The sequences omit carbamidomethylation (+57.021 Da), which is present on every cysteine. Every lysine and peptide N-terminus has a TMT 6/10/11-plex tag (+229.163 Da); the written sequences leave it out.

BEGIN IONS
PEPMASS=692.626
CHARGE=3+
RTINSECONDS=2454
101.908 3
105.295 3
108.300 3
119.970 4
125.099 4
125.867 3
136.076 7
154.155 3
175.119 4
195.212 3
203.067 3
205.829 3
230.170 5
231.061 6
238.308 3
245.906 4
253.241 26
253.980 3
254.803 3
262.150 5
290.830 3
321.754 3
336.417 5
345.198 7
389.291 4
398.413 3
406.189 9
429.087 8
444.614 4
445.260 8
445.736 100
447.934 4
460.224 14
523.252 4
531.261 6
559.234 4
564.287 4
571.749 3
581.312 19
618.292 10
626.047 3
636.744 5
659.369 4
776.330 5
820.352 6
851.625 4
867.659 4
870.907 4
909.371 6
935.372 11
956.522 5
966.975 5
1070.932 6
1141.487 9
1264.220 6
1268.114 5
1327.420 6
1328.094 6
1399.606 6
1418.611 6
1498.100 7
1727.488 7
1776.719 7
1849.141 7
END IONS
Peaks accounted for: 175.12 y1; 262.15 y2; 581.31 y4; 406.19 y6++; 1141.49 y9; 345.20 b1; 460.22 b2; 531.26 b3; 618.29 b4; 820.35 b6; 935.37 b7; 564.29 y4-NH3; 909.37 y7-NH3; 136.08 imm Y; 230.17 tag ion
Possible identities:
#1 DDASSDDSQDDDYRSR - near certain, 99%
Calculated monoisotopic mass: 2074.8515 Da | Bond coverage: 10 of 15 | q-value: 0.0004 | Taxon: Cyprinodon variegatus | Stretches of unproven order: S5-D6, S8-D10, Y13-R14

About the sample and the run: Species sampled: Cyprinodon variegatus. Experimental condition: run type: fraction series; material: liver; sex: male; TMT mix: 5 ethinyl estradiol 100 ng/L pools and 5 solvent control (DMSO) pools; time: 7 days exposure. Cleavage enzyme: trypsin. The experiment used LTQ Orbitrap Elite as its mass spectrometer.